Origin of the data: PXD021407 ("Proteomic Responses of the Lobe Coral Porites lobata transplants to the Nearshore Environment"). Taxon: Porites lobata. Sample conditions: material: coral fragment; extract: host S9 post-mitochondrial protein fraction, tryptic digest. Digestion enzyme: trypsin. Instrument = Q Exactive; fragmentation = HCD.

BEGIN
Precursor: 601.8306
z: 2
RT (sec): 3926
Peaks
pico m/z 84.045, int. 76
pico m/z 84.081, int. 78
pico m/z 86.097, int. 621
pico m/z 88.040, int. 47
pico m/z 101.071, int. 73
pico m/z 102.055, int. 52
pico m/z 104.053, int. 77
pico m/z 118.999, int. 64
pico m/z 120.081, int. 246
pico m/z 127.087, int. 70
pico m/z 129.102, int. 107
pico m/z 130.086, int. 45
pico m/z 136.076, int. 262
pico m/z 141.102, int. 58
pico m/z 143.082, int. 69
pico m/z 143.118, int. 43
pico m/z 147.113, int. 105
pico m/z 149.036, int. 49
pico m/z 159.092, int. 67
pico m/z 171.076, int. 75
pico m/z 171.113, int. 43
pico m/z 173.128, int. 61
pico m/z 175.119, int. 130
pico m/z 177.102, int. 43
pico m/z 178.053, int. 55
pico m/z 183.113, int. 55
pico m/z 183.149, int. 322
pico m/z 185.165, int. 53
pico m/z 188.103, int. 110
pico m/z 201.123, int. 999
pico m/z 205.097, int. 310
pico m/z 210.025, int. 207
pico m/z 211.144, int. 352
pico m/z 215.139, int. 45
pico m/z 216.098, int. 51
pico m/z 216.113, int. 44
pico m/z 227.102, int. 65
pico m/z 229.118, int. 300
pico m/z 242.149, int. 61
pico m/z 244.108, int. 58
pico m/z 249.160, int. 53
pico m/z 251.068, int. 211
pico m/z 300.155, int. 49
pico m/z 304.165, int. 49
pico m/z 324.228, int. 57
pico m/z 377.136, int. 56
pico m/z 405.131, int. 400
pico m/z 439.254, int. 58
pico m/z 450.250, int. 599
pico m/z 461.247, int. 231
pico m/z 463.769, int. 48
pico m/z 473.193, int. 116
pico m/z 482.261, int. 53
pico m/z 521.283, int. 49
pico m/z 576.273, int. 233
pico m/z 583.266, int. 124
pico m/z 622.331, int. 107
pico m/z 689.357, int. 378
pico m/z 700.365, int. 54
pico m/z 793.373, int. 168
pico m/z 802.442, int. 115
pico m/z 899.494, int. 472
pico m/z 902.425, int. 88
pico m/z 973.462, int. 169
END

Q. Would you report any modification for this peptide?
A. No reportable modification.

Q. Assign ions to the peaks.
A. y1 at 175.119; y5 at 461.247; y6 at 576.273; y7 at 689.357; y8 at 802.442; y9 at 899.494; y9++ at 450.250; b2 at 205.097; b3 at 304.165; a2 at 177.102; internal GGT at 216.098; internal PLL at 324.228; internal PLLD at 439.254; Imm-L/I at 86.097; Imm-D at 88.040; Imm-F at 120.081

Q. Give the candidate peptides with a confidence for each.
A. FGVPLLDGGTAR (99%)

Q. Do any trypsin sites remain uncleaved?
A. None present.